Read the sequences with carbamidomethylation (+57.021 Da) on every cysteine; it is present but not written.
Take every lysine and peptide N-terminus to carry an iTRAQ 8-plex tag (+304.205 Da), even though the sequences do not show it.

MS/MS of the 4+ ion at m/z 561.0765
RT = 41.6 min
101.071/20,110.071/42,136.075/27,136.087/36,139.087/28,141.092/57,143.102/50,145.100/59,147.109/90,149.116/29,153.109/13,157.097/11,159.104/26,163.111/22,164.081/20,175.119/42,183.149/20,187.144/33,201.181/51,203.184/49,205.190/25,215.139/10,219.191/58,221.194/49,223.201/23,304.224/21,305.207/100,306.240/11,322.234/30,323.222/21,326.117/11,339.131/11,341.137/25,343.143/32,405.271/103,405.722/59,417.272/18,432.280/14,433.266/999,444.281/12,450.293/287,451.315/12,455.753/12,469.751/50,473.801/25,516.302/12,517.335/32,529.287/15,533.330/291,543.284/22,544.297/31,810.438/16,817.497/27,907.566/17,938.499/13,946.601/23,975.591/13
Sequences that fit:
#1 RFSDQFPLPLKER - 90%
PTMs: only the fixed ones; Elemental formula: C89[13C]14H165N27[15N]2O26; Intensity explained: 9%; Backbone bonds with an ion: 6 of 12; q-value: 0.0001; Neutral mass: 2240.277 Da
Matched peaks: imm Q at 101.071 | y1 at 175.119 | b4++ at 405.722 | b5++ at 469.751 | y5++ at 473.801 | y10+++ at 516.302 | b6++ at 543.284 | b4 at 810.438 | b5 at 938.499 | y5 at 946.601

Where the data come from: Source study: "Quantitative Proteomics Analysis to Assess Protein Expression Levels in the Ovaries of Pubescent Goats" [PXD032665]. Origin (species): Capra hircus. Recorded for this sample: strain: Anhui white goat; material: ovary; itraq mix: prepubertal and pubertal ovaries. Proteolysis: trypsin. MS/MS acquired on Q Exactive HF.